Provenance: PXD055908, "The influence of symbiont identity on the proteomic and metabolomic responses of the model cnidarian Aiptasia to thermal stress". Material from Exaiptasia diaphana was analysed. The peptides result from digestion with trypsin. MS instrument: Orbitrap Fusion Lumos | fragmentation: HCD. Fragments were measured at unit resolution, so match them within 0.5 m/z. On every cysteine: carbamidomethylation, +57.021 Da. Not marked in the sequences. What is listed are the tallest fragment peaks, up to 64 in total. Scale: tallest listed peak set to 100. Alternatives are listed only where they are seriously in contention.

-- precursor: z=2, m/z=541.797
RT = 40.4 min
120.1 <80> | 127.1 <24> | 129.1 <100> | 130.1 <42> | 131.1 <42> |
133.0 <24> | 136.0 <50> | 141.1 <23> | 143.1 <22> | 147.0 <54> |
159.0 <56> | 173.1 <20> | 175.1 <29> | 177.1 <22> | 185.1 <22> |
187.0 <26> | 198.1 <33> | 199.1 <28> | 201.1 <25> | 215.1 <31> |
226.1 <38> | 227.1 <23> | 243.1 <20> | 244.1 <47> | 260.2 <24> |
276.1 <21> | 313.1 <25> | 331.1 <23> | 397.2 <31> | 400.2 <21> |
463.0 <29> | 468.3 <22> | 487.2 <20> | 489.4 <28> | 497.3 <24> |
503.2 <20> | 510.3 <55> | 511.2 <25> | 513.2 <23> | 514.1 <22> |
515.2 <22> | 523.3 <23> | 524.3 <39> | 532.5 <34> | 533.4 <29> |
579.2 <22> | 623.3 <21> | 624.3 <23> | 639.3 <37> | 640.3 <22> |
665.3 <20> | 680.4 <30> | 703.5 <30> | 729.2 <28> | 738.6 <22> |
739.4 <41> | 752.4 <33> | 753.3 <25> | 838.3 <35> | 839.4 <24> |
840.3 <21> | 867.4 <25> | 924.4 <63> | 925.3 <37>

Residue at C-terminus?
Lysine (K).

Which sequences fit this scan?
GTGDLEIHLK
Chance of being right: 99%

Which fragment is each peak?
129.1 [y1-H2O+] | 141.1 [b2-H2O+] | 147.0 [y1+] | 159.0 [b2+] | 198.1 [b3-H2O+] | 243.1 [y2-NH3+] | 260.2 [y2+] | 313.1 [b4-H2O+] | 331.1 [b4+] | 397.2 [y3+] | 510.3 [y4+] | 511.2 [y4+ 13C] | 513.2 [y9++] | 532.5 [p-H2O++] | 639.3 [y5+] | 752.4 [y6+] | 867.4 [y7+] | 924.4 [y8+] | 925.3 [y8+ 13C]